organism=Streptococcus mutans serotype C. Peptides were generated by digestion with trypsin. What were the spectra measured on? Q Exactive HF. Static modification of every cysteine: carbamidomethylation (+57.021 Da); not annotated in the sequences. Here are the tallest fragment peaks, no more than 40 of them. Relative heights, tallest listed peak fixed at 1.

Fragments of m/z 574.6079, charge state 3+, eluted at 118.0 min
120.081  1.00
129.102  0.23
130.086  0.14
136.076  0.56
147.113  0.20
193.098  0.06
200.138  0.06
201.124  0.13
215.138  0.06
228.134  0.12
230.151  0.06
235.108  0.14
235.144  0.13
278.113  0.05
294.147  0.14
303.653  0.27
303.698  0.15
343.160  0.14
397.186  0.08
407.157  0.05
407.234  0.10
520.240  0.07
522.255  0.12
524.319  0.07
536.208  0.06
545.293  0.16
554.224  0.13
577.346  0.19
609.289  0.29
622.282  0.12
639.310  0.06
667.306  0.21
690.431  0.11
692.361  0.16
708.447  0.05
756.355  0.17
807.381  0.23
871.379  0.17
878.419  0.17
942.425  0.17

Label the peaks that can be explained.
y1 +K at 147.113, y2 +M(ox) at 294.147, y3 +L at 407.234, y4 +D at 522.255, y5 +S at 609.289, y6 +F at 756.355, y7 +D at 871.379, y8 +A at 942.425, b5 at 554.224, b6 +L at 667.306, y1-H2O at 129.102, y1-NH3 at 130.086, y2-CH4SO at 230.151, y5-CH4SO at 545.293, y6-CH4SO at 692.361, y7-CH4SO at 807.381, y8-CH4SO at 878.419, b5-H2O at 536.208, a6 at 639.310, internal FS at 235.108, internal GGY at 278.113, internal GGYE at 407.157, Imm-F at 120.081, Imm-Y at 136.076

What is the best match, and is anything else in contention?
FGGYELLADFSDLM(ox)K (99%)

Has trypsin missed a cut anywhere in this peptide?
The peptide contains none.

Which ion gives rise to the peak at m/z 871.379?
Peak at m/z 871.379, assigned y7: the last 7 residues (DFSDLMK), charge 1+.